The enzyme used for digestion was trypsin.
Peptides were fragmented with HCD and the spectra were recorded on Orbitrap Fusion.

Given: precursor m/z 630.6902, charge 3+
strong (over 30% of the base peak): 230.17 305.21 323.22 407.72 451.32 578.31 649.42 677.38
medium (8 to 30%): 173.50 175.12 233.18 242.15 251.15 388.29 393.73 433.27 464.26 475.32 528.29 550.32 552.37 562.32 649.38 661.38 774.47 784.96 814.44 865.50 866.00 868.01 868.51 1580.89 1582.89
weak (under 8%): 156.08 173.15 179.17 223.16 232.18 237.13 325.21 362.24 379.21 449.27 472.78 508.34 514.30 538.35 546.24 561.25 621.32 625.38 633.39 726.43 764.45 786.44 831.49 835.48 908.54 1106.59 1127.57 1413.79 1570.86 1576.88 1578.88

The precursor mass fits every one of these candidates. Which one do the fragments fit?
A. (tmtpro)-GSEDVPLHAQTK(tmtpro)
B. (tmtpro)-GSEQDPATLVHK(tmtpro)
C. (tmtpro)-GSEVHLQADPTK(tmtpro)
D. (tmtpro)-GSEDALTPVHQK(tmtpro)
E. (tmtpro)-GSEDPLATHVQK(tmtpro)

Select C ((tmtpro)-GSEVHLQADPTK(tmtpro)). Counting the matched b and y ions gives 5 for A, 4 for B, 15 for C, 4 for D and 4 for E.

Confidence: confident
Assigned peaks:
- b4, 677.38
- y3, 649.42
- b5^2+, 407.72
- b3, 578.31
- y1, 451.32
- intact tag, 305.21
- a4, 649.38
- b6^2+, 464.26
- y2, 552.37
- b5, 814.44
- internal HL, 251.15
- b7^2+, 528.29
- internal LQ, 242.15
- a3, 550.32
- b9^2+, 621.32
- y5, 835.48
- y4, 764.45
- y3^2+, 325.21
- b2, 449.27
- b1, 362.24
- internal HL-CO, 223.16
- a5, 786.44
- internal VH, 237.13
- internal HLQ, 379.21